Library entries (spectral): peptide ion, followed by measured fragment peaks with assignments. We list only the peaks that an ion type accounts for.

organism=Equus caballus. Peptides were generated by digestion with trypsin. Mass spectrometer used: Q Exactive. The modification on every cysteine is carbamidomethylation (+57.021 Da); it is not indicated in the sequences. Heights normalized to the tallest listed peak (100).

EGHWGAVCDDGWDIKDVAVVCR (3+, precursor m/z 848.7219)
1174.626; 28 [y10],
1059.602; 24 [y9],
946.515; 46 [y8],
818.420; 96 [y7],
703.392; 64 [y6],
638.267; 17 [b6],
620.259; 17 [b6-H2O],
604.323; 54 [y5],
533.286; 23 [y4],
434.222; 44 [y3],
335.150; 21 [y2],
324.130; 100 [b3],
315.146; 17 [internal WGA],
306.120; 42 [b3-H2O],
175.119; 37 [y1],
159.092; 47 [immonium W]
Confidence: 0.99

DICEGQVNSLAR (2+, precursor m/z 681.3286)
1133.538; 24 [y10],
973.505; 27 [y9],
844.464; 59 [y8],
827.440; 7 [y8-NH3],
787.443; 13 [y7],
659.384; 25 [y6],
560.316; 30 [y5],
543.289; 5 [y5-NH3],
475.162; 5 [internal CEGQ],
446.272; 14 [y4],
389.149; 9 [b3],
359.240; 7 [y3],
347.102; 11 [internal CEG],
315.131; 3 [internal EGQ],
290.081; 25 [internal CE],
262.086; 21 [internal CE-CO],
246.157; 10 [y2],
229.130; 4 [y2-NH3],
229.119; 19 [b2],
201.124; 100 [a2],
186.088; 5 [internal GQ],
175.119; 29 [y1],
158.093; 5 [y1-NH3],
133.043; 60 [immonium C(cam)]
Confidence: 0.99

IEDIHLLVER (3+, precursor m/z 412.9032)
766.457; 41 [y6],
629.398; 100 [y5],
608.304; 7 [b5],
580.311; 5 [a5],
516.314; 81 [y4],
495.220; 15 [internal EDIH],
403.230; 27 [y3],
386.203; 6 [y3-NH3],
366.178; 15 [internal DIH],
364.235; 12 [internal IHL],
358.161; 5 [b3],
304.162; 10 [y2],
287.135; 12 [y2-NH3],
251.150; 47 [internal IH],
245.077; 18 [internal ED],
243.134; 5 [b2],
229.118; 7 [internal DI],
227.175; 8 [internal LL],
227.066; 9 [internal ED-H2O],
223.155; 31 [internal IH-CO],
215.139; 19 [a2],
201.124; 17 [internal DI-CO],
199.181; 9 [internal LL-CO],
175.119; 61 [y1],
158.092; 8 [y1-NH3]
Confidence: 0.99

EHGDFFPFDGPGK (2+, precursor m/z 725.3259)
864.422; 13 [y8],
717.357; 73 [y7],
699.348; 19 [y7-H2O],
568.215; 23 [b5-H2O],
473.236; 21 [y5],
421.147; 58 [b4-H2O],
360.156; 15 [internal PFD],
358.208; 100 [y4],
324.130; 13 [b3],
306.120; 27 [b3-H2O],
301.187; 43 [y3],
267.109; 73 [b2],
249.098; 82 [b2-H2O],
239.114; 19 [a2],
155.082; 13 [internal GP],
147.113; 34 [y1],
130.087; 24 [y1-NH3]
Confidence: 0.99